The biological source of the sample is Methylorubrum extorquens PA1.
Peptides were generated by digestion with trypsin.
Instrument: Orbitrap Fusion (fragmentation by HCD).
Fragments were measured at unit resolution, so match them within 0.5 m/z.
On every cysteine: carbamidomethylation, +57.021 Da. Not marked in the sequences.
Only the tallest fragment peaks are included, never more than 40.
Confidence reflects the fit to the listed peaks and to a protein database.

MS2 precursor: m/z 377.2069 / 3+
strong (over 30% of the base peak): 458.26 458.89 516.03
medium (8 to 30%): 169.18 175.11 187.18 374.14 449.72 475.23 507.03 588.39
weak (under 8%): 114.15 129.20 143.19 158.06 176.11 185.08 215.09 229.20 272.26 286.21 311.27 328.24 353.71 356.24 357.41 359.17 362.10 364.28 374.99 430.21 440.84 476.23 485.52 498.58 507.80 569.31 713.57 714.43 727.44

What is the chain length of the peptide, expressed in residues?
Peptide length = 11 residues.

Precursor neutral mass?
Take the m/z, subtract 1.00728, multiply what remains by 3, and you get 1128.599 Da.

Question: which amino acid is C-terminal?
The residue is arginine (R).

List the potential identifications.
* VDGNRITGAAR	0.99

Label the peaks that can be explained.
y1-17 158.06, y1 175.11, a2 187.18, b2 215.09, b6(2+) 328.24, y4-18 356.24, y4 374.14, y4 isotope 374.99, y9-17(2+) or y9-18(2+) 449.72, y9(2+) 458.26, y5 475.23, y5 isotope 476.23, y10-18(2+) 507.03, y10(2+) 516.03, y6 588.39

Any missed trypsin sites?
The count is 1, after R5.

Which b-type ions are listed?
b2 and b6.